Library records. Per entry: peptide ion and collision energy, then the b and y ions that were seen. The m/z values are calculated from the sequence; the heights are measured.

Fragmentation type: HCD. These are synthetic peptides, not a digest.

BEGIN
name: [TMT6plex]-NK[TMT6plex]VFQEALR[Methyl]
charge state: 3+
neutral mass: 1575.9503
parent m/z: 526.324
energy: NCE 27
189.135[720] "y1",302.219[60] "y2",351.239[220] "b2++",373.256[260] "y3",400.773[430] "b3++",474.308[280] "b4++"
502.298[190] "y4",538.337[280] "b5++",602.858[680] "b6++",617.379[100] "y8++",630.357[150] "y5",638.377[940] "b7++"
694.919[1000] "b8++",777.425[160] "y6",876.494[80] "y7"
END

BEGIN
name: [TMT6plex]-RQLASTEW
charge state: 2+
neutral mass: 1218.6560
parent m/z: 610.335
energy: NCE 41
205.097[1000] "y1",349.729[364] "b4++",386.271[545] "b1",393.245[409] "b5++",443.769[242] "b6++",508.290[409] "b7++"
514.330[197] "b2",627.414[242] "b3",698.451[394] "b4",785.483[242] "b5",886.531[318] "b6",1015.573[212] "b7"
END

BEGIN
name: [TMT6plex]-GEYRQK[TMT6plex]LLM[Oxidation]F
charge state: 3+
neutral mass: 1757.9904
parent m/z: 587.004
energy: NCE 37
166.086[231] "y1",287.192[77] "b1",313.122[115] "y2",368.203[346] "b4++",416.234[1000] "b2",579.298[269] "b3"
610.861[77] "b6++",667.403[115] "b7++",672.389[231] "y8++",723.945[231] "b8++",735.399[192] "b4",863.457[231] "b5"
END

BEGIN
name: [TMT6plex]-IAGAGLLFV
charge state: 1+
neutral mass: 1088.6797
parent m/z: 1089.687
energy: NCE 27
343.254[210] "b1",414.291[280] "b2",471.313[130] "b3",542.350[300] "b4",599.371[250] "b5",676.403[10] "y7"
712.456[770] "b6",747.440[60] "y8",825.540[1000] "b7",972.608[560] "b8"
END

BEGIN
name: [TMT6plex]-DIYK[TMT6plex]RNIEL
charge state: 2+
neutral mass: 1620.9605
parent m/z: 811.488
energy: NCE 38
345.197[390] "b1",458.281[100] "b2",501.319[10] "y6++",567.855[190] "b5++",582.851[270] "y7++",621.345[70] "b3"
624.877[220] "b6++",639.393[1000] "y8++",644.373[100] "y5",681.419[130] "b7++",745.940[470] "b8++",978.602[40] "b4"
1001.630[40] "y6",1164.694[100] "y7",1277.778[190] "y8"
END

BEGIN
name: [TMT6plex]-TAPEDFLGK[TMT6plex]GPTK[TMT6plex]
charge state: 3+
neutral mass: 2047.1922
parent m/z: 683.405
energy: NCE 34
331.218[960] "b1",376.276[410] "y1",402.255[940] "b2",477.323[50] "y2",494.831[150] "y5++",523.342[350] "y6++"
574.376[450] "y3",579.884[150] "y7++",628.350[150] "b4",631.398[1000] "y4",653.418[490] "y8++",709.408[160] "b9++"
710.932[100] "y9++",737.919[100] "b10++",743.377[970] "b5",775.453[40] "y10++",823.980[490] "y11++",836.969[30] "b12++"
859.498[170] "y12++",890.446[210] "b6",988.656[40] "y5",1045.677[290] "y6",1060.551[90] "b8",1158.761[80] "y7"
1305.829[40] "y8"
END